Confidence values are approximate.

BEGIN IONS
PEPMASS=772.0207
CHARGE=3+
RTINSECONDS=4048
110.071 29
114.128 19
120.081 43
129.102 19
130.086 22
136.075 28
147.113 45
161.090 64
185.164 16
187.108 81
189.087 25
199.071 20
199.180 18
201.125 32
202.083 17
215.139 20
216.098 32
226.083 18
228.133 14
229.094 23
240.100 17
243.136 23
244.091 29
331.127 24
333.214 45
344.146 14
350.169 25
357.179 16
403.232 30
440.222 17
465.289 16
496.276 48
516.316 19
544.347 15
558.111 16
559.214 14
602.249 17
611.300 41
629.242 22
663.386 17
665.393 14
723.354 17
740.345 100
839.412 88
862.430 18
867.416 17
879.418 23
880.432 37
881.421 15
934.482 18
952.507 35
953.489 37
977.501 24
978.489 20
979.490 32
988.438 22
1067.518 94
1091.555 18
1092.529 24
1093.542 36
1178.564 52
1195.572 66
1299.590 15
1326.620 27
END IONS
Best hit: TSQNSELNNMQDLVEDYK(+58.01)K [likely]
Assigned peaks: y1-18 129.10; y1-17 130.09; imm. Y 136.08; y1 147.11; a2 161.09; b2 189.09; int(NS) 202.08; int(EL-28) 215.14; int(SQ) 216.10; int(LN) 228.13; int(NN) 229.09; int(EL) 243.14; int(QD) 244.09; int(NSE) 331.13; y2 333.21; int(VED) 344.15; int(YK(+58.01)) 350.17; int(ELN) 357.18; y3 496.28; y4 611.30; b6-18 629.24; y5 740.35; y6 839.41; y7-18 934.48; y7 952.51; b9 988.44; y8 1067.52; y9-17 1178.56; y9 1195.57; y10 1326.62

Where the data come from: In terms of species, the sample is from Homo sapiens. Digestion: trypsin. Spectra were acquired by HCD fragmentation; the instrument was Orbitrap Exploris 480.